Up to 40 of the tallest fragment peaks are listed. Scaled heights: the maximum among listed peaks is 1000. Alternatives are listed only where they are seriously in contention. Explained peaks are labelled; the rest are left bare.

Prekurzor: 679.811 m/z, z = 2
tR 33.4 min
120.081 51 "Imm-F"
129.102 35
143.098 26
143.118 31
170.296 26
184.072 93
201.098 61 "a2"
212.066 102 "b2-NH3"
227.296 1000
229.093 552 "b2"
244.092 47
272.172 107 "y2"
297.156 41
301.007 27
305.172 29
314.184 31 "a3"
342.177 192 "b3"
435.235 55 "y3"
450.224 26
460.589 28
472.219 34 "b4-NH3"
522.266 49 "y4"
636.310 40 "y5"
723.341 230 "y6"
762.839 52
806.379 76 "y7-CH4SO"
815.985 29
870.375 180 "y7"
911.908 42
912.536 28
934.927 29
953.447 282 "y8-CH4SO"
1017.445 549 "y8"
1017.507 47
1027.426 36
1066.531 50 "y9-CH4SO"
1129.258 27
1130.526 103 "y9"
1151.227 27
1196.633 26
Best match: NNIFM[Oxidation]SNSYPR, 99%
Formula: C58H87N17O19S; Monoisotopic mass: 1357.6085 Da; Intensity explained: 61%; Bonds covered: 8 of 10; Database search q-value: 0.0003; Neutral mass: 1357.607 Da; Residues whose order the peaks leave open: P10-R11

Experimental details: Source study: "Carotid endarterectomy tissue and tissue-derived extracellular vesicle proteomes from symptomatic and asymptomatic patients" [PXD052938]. The sample originates from Homo sapiens. enzyme=trypsin. Setup: Orbitrap Exploris 480, HCD.